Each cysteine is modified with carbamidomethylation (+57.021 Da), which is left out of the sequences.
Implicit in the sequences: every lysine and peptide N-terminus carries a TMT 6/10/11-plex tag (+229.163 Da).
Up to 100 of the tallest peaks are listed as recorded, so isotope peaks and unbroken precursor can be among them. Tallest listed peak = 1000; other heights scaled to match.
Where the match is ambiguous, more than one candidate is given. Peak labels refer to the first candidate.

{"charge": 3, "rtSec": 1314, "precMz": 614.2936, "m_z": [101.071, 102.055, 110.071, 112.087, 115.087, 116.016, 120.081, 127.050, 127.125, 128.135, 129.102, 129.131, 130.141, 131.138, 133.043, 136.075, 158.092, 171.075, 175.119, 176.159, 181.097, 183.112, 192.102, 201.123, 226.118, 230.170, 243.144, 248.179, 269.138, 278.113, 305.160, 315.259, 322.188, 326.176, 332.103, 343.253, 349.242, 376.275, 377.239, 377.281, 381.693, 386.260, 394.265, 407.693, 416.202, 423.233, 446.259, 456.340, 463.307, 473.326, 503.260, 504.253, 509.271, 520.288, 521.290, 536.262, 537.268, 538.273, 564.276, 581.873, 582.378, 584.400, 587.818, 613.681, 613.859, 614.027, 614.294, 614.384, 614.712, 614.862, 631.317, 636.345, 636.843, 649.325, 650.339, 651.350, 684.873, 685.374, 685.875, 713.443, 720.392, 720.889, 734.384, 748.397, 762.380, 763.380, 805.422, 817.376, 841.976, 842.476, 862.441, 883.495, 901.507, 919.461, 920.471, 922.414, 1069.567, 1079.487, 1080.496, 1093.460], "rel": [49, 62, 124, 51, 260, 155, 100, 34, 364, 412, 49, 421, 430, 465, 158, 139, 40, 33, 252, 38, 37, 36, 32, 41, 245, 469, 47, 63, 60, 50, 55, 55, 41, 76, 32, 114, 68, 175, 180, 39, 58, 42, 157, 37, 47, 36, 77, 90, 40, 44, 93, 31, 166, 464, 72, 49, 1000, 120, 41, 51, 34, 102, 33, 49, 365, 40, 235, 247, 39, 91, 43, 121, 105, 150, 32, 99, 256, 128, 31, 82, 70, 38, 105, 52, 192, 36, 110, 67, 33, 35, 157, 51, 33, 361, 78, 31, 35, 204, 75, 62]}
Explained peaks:
537.268 b2
230.170 intact tag
131.138 tag reporter
520.288 y4
130.141 tag reporter
129.131 tag reporter
128.135 tag reporter
127.125 tag reporter
919.461 y9
175.119 y1
226.118 internal PQ
614.294 precursor^3
1079.487 y10
762.380 b4
377.239 b1
509.271 a2
133.043 imm(C(cam))
862.441 y8
649.325 y5
538.273 b2 13C
805.422 y7
734.384 a4
120.081 imm(F)
503.260 y4-NH3
920.471 y9 13C
1080.496 y10 13C
521.290 y4 13C
349.242 a1
1093.460 b8
102.055 imm(E)
305.160 y2-NH3
748.397 y6
112.087 imm(R-NH3)
101.071 imm(Q)
631.317 y5-H2O
322.188 y2
158.092 y1-NH3
423.233 y3
763.380 b4 13C
332.103 internal CGGG
922.414 b5
What it could be:
- FCPQCGGGVEPTFR [99%]
Formula: C77[13C]4H122N21[15N]O23S2
Precursor mass error: -0.5 ppm
Share of listed intensity explained: 63%
Bonds covered: 12 of 13
Protein: VRK serine/threonine kinase 3 (VRK3, A0A8V0Z9B7)
Measured neutral mass: 1839.859 Da
Order not fixed by the main ion series: P3-Q4

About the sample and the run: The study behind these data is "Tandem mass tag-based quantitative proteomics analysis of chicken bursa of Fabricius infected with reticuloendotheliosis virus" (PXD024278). The sample under study is from Gallus gallus. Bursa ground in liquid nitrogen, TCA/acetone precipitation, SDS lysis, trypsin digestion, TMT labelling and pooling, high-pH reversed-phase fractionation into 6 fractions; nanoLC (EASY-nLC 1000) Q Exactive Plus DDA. Conditions of this sample: strain: specific-pathogen-free chicken; material: bursa of Fabricius; fraction: 5. The digest was prepared with trypsin. Setup: Q Exactive Plus, HCD.